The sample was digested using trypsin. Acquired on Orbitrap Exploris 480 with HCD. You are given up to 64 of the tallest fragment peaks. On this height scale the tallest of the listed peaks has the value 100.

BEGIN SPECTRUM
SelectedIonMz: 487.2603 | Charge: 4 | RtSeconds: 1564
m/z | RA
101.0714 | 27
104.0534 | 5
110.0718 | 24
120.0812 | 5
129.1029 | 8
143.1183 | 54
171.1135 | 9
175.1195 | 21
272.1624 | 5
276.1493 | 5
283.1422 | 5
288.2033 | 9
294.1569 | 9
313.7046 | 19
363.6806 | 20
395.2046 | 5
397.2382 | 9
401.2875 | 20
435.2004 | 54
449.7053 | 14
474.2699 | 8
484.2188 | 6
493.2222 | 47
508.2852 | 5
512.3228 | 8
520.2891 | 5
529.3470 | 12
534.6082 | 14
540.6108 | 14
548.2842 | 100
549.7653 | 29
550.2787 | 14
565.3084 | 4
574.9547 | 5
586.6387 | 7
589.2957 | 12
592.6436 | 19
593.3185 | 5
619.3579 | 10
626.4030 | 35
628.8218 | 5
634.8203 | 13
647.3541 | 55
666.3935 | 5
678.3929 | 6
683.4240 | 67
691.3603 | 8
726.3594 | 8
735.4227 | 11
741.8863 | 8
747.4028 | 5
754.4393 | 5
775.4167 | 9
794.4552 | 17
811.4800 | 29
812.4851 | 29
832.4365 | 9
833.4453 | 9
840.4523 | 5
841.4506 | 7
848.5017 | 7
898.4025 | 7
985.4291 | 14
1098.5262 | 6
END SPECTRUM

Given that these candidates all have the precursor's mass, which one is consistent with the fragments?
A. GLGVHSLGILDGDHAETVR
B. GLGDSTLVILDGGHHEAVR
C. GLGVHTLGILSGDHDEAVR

C: GLGVHTLGILSGDHDEAVR. b and y ions matched: 6 for A, 5 for B and 22 for C.

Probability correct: 99%
What each peak is: a2+ at 143.1183, y9++ at 493.2222, y10++ at 549.7653, Imm-H at 110.0718, y1+ at 175.1195, y6++ at 363.6806, y17+++ at 592.6436, y15+++ at 540.6108, b16+++ at 534.6082, y9+ at 985.4291, y8++ at 449.7053, y12++ at 634.8203, y5+ at 589.2957, b8+ at 735.4227, b2+ at 171.1135, int(GVH) at 294.1569, y14++ at 741.8863, y6+ at 726.3594, y4+ at 474.2699, y13++ at 691.3603, b9+ at 848.5017, y8+ at 898.4025, y9-H2O++ at 484.2188, y10+ at 1098.5262, b7+ at 678.3929, int(GVHT) at 395.2046, int(TLG) at 272.1624, b6+ at 565.3084
Probable co-eluting peptide: RYDIVQGPQLLR/3 at m/z 486.62, with y2+ at 288.2033, y3+ at 401.2875, b3+ at 435.2004, y4+ at 529.3470, b4+ at 548.2842, y5+ at 626.4030, b5+ at 647.3541, y6+ at 683.4240, b6+ at 775.4167, y7+ at 811.4800, b7+ at 832.4365